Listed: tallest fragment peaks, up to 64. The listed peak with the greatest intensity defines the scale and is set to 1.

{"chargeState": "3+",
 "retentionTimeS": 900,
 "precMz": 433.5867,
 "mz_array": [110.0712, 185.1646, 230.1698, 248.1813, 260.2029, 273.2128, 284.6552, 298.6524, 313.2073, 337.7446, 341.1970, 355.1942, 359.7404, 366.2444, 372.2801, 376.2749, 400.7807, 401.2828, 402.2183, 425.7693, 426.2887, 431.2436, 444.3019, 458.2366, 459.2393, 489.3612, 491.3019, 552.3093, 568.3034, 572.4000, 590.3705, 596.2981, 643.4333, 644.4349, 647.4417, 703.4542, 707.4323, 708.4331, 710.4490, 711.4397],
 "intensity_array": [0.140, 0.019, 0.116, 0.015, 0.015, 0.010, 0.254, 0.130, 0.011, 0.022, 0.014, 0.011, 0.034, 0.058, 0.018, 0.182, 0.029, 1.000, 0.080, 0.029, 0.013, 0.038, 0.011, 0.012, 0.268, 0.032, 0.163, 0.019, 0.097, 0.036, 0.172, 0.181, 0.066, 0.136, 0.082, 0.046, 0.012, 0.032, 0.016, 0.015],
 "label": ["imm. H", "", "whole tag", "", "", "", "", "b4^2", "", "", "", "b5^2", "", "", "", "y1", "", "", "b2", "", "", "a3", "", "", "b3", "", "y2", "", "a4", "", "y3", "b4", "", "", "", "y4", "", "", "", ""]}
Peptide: (+229.16)-GDGHLVDK(+229.16)
ID confidence: high, 99%
Alternative assignments: none close
PTMs: a TMT 6/10/11-plex tag on the N-terminus and a TMT 6/10/11-plex tag on K8
Backbone bonds with an ion: 6 of 7
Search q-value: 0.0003
Source protein: 6-phosphogluconate dehydrogenase, decarboxylating 2 (PGD2, Q9FWA3)
Species: Arabidopsis thaliana

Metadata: Sample species: Arabidopsis thaliana. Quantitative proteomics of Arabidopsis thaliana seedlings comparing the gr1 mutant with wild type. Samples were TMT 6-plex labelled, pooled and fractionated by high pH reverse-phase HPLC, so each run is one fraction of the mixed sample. The sample: material: seedling. Proteolysis: trypsin. Recorded with HCD fragmentation (instrument: Q Exactive).